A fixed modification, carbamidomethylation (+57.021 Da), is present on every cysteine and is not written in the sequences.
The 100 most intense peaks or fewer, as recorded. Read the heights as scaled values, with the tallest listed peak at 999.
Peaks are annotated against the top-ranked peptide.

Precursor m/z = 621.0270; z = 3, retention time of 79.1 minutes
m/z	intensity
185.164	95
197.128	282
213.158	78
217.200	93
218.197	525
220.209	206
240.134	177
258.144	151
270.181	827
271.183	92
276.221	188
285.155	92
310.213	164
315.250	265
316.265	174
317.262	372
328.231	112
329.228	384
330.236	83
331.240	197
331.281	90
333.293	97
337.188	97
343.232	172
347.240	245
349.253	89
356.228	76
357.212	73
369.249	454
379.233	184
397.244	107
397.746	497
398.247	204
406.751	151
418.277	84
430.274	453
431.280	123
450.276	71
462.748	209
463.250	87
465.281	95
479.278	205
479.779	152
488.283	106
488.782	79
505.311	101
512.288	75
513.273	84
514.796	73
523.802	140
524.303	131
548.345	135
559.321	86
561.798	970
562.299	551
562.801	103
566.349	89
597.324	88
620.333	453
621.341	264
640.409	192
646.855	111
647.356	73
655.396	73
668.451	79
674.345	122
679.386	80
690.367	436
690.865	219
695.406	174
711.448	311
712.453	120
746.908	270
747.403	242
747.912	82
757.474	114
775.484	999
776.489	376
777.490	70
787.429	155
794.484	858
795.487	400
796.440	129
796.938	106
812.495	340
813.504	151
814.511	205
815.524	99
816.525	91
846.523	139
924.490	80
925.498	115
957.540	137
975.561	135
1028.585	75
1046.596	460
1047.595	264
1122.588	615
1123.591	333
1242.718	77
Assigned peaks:
430.274: y4+
559.321: y5+
674.345: y6+
787.429: y7+
924.490: y8+
462.748: y8++
513.273: y9++
1122.588: y10+
561.798: y10++
646.855: y12++
690.367: y13++
746.908: y14++
796.440: y15++
270.181: b2+
369.249: b3+
356.228: y3-NH3+
240.134: internal ISG-H2O
258.144: internal ISG
357.212: internal VISG
271.183: b2+ M+1
431.280: y4+ M+1
463.250: y8++ M+1
562.299: y10++ M+1
562.801: y10++ M+2
647.356: y12++ M+1
690.865: y13++ M+1
747.403: y14++ M+1
747.912: y14++ M+2
796.938: y15++ M+1
1123.591: y10+ M+1
Hits:
#1 [+43.0058]-LLVISGIPTHLDEGVVR (confidence 0.90)
Modifications: carbamylation on the N-terminus
Chemical formula: C83H141N23O25
Monoisotopic mass: 1860.0469 Da
Mass error: +6.6 ppm
Bonds covered: 11 of 16
Protein match: Probable E3 ubiquitin-protein ligase HECTD4 (HECTD4, Q9Y4D8)
Location: 2976-2992
Taxon: Homo sapiens

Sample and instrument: Species: Homo sapiens. BT-474 cell lysates digested; full proteome fractionated by hydrophilic strong anion exchange (24 fractions) and phosphopeptides enriched and fractionated (4 fractions); LC-MS/MS on a Q Exactive. Conditions of this sample: strain: BT-474; material: cultured breast cancer cells; extract: full proteome, hydrophilic strong anion exchange fractionation; fraction: 9. The proteins underwent trypsin digestion. The spectra were recorded with HCD fragmentation.